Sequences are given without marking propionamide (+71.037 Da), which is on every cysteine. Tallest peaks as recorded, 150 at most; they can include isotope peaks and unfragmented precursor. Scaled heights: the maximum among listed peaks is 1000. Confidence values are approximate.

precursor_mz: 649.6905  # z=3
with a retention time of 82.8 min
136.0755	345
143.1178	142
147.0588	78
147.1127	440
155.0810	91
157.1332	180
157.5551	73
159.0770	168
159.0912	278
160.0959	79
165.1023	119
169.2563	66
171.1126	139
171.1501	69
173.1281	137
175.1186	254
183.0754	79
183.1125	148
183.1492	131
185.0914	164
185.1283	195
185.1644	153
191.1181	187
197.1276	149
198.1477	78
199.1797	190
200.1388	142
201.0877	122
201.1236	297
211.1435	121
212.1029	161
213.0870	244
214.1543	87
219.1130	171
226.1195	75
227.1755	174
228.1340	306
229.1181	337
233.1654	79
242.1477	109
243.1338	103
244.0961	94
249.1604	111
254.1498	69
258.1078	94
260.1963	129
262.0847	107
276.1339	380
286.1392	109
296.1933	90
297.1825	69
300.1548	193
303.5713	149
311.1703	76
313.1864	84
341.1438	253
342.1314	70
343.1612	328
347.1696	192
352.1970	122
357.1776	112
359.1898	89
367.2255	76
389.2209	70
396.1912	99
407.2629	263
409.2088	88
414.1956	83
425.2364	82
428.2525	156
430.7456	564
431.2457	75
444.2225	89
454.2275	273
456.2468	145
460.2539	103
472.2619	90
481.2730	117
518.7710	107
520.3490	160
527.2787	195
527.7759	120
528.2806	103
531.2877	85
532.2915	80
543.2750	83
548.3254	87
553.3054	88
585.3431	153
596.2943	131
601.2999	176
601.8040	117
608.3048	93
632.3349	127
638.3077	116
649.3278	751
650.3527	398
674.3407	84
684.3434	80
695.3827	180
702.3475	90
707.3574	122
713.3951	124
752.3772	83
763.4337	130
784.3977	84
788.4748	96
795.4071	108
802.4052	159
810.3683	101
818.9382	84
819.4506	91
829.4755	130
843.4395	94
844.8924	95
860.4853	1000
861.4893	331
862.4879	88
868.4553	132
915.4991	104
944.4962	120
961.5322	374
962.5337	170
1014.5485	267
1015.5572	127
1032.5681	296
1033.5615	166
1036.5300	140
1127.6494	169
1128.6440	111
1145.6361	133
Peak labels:
- y1, 147.1127
- y2, 260.1963
- y3, 407.2629
- y4, 520.3490
- y6, 763.4337
- y7, 860.4853
- y7(2+), 430.7456
- y8, 961.5322
- y8(2+), 481.2730
- y9, 1032.5681
- b3, 228.1340
- b4, 343.1612
- b5, 456.2468
- b6, 527.2787
- b7, 674.3407
- b8, 802.4052
- b9, 915.4991
- y8-NH3, 944.4962
- y8-H2O(2+), 472.2619
- y9-H2O, 1014.5485
- y10-H2O, 1127.6494
- b8-H2O, 784.3977
- a3, 200.1388
- a5, 428.2525
- int. GLD, 286.1392
- int. DLA, 300.1548
- int. QLA, 313.1864
- int. PNE, 341.1438
- int. AFQ, 347.1696
- int. NEI, 357.1776
- int. PNEI, 454.2275
- int. LAFQ, 460.2539
- int. PNEIF, 601.2999
- y7(2+) M+1, 431.2457
- b6 M+1, 528.2806
- y7 M+1, 861.4893
- y7 M+2, 862.4879
- y8 M+1, 962.5337
- y9-H2O M+1, 1015.5572
- y10-H2O M+1, 1128.6440
Likeliest peptide: GGLDLAFQLATPNEIFIK
Estimated confidence: 0.99
Error: -0.8 ppm
Explained intensity: 40%
Taxon: Bos taurus
Measured neutral mass: 1946.050 Da
Order taken from the database: G1-L3, N13-E14

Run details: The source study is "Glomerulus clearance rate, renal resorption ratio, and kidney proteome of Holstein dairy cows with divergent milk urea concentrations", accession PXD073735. In terms of species, the sample is from Bos taurus. Sample conditions: strain: German Holstein; material: kidney cortex and medulla; medium: total mixed ration, 15% crude protein. Digestion was done with trypsin. Tandem mass spectra were obtained on Q Exactive HF.